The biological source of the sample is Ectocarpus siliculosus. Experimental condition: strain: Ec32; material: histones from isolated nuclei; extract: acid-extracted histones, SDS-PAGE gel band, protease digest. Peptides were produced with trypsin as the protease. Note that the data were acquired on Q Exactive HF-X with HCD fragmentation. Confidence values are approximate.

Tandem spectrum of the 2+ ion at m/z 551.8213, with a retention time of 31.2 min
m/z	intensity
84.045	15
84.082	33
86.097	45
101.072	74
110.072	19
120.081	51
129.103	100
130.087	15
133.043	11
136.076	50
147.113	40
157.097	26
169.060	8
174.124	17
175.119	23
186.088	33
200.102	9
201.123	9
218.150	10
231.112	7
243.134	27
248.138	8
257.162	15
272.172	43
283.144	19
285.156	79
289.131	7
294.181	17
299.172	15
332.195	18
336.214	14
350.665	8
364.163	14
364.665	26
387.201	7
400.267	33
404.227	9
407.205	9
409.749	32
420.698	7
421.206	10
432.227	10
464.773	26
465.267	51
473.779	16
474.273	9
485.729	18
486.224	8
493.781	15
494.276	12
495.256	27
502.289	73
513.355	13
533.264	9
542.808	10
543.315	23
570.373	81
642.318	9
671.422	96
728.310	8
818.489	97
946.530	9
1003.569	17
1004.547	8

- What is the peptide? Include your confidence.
  VGQFTGIKPR - confident

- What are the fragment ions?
  * 84.045 = imm(Q-NH3)
* 84.082 = imm(K-NH3)
* 86.097 = imm(L/I)
* 101.072 = imm(Q)
* 120.081 = imm(F)
* 129.103 = a2
* 157.097 = b2
* 175.119 = y1
* 186.088 = int GQ
* 257.162 = a3
* 272.172 = y2
* 285.156 = b3
* 336.214 = y6 2+
* 400.267 = y3
* 404.227 = a4
* 409.749 = y7 2+
* 432.227 = b4
* 465.267 = y8-NH3 2+
* 473.779 = y8 2+
* 493.781 = y9-NH3 2+
* 502.289 = y9 2+
* 513.355 = y4
* 543.315 = precursor-NH3 2+
* 570.373 = y5
* 671.422 = y6
* 818.489 = y7
* 1003.569 = y9

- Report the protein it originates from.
  Large ribosomal subunit protein uL23c (rpl23, D1J750), residues 71 to 80.

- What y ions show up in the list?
  y1, y2, y3, y4, y5, y6, y7, y8 and y9.

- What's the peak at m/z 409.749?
  m/z 409.749 is labelled y7 2+, which refers to the last 7 residues (FTGIKPR), charge 2+.